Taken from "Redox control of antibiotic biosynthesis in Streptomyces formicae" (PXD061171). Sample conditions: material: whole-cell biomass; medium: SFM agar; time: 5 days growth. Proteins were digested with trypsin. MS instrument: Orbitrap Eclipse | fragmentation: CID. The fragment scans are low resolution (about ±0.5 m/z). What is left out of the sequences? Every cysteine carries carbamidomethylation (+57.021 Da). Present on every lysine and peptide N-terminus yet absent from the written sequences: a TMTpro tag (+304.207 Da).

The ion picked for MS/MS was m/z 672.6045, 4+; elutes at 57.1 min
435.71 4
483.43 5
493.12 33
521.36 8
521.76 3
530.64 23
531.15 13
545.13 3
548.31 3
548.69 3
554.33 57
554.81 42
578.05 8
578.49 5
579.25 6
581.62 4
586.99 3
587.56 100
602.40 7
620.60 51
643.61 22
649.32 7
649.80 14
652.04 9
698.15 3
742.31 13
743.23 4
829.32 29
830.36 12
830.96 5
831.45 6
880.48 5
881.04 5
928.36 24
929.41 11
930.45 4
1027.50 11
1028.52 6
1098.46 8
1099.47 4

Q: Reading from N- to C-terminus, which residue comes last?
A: Residue: arginine (R).

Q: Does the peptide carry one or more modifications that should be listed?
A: No.

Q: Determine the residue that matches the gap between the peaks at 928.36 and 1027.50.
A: The step is 99.14; valine (V) has residue mass 99.07 and matches it.

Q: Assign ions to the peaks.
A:
m/z 587.56: b11+++
m/z 554.33: b10+++
m/z 620.60: b12+++
m/z 829.32: y6+
m/z 928.36: y7+
m/z 530.64: b9+++
m/z 649.80: b13+++
m/z 742.31: y5+
m/z 830.36: y6+ M+1
m/z 929.41: y7+ M+1
m/z 1027.50: y8+
m/z 1098.46: y9+
m/z 602.40: b5++
m/z 1028.52: y8+ M+1
m/z 880.48: b11++
m/z 483.43: b3++
m/z 830.96: b10++
m/z 1099.47: y9+ M+1
m/z 743.23: y5+ M+1

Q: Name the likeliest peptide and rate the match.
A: KVETHTGDIAVVSYCEDR [high]

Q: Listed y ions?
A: y5, y6, y7, y8 and y9.

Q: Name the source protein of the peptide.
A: Lipoprotein (KY5_4656c, A0A291QDW9), residues 139 to 156.

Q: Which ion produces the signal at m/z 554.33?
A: Peak m/z 554.33 -> b10+++: the first 10 residues (KVETHTGDIA), charge 3+.

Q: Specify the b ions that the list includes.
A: b3, b5, b9, b10, b11, b12 and b13.